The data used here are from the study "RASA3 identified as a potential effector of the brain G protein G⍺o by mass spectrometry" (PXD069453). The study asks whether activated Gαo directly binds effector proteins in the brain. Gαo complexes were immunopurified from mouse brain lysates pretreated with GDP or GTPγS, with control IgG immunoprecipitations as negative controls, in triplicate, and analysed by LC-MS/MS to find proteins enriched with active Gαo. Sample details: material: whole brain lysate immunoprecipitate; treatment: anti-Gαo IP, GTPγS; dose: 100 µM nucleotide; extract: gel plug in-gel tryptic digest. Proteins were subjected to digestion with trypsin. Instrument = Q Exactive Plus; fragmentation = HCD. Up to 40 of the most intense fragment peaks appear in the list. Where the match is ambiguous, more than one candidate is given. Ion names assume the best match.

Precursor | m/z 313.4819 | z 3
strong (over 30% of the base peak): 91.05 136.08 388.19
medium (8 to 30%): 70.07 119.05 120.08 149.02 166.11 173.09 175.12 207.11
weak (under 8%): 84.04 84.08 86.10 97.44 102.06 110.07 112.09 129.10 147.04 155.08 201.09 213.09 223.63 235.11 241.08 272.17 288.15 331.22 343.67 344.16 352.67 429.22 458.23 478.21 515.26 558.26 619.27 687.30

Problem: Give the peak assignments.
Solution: imm(E-H2O) = 84.04, imm(E) = 102.06, imm(R-NH3) = 112.09, imm(Y) = 136.08, y2++ = 166.11, int. AE-CO = 173.09, y1 = 175.12, int. AE = 201.09, a2 = 207.11, y3++ = 223.63, b2 = 235.11, y4++ = 288.15, y2 = 331.22, y5-H2O++ = 343.67, y5++ = 352.67, y6++ = 388.19, y3-NH3 = 429.22, y4-NH3 = 558.26, y5-NH3 = 687.30

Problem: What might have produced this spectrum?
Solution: YAEEDRR (prob. 0.98)

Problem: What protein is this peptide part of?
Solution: Stress-70 protein, mitochondrial (Hspa9, P38647), residues 568 to 574.

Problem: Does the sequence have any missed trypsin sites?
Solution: 1 missed, following R6.